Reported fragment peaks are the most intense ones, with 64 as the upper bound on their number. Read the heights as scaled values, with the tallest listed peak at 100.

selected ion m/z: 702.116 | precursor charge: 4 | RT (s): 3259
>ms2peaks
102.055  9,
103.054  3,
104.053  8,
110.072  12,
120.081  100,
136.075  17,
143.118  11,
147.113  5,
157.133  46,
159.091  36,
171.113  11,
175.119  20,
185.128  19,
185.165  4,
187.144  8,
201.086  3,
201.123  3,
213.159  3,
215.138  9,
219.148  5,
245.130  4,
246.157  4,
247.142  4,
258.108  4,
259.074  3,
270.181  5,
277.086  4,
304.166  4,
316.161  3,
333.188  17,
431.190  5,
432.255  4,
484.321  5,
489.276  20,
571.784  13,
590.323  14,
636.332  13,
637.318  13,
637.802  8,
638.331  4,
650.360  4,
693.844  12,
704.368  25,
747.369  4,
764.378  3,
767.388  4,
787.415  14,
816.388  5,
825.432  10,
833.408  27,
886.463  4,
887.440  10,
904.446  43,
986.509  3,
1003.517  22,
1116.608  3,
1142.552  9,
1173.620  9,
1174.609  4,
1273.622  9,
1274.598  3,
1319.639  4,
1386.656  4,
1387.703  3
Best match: RLGHDFVSTEMLFVGIVAENTGVSAR
Match probability: 0.99
Chemical formula: C123H197N35O38S | Monoisotopic mass: 2804.4279 Da | Protein: Clp R domain-containing protein (PCOR1329_LOCUS69694, A0ABN9WV57)
Identified fragments: y1 at 175.12, y2 at 246.16, y3 at 333.19, y4 at 432.26, y5 at 489.28, y6 at 590.32, y7 at 704.37, y8 at 833.41, y9 at 904.45, y10 at 1003.52, y11 at 1116.61, y12 at 1173.62, b7 at 825.43, b10 at 1142.55, b10 2+ at 571.78, b12 at 1386.66, b12 2+ at 693.84, b13 2+ at 767.39, y3-NH3 at 316.16, y8-NH3 at 816.39, internal LG-CO at 143.12, internal LG at 171.11, internal IV-CO at 185.17, internal AE at 201.09, internal IV at 213.16, internal FV-CO at 219.15, internal ML at 245.13, internal FV at 247.14, internal VGI at 270.18, internal FVG at 304.17, immonium E at 102.06, immonium M at 104.05, immonium H at 110.07, immonium F at 120.08

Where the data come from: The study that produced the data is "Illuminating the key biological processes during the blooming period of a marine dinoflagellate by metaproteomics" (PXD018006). In terms of species, the sample is from Prorocentrum donghaiense. The sample: material: cells (field phytoplankton); setting: coastal sea, dinoflagellate bloom area; extract: tryptic peptides, high-pH reversed-phase fraction. Proteolysis was carried out with trypsin. For these measurements the instrument was Q Exactive HF and fragmentation was done by HCD.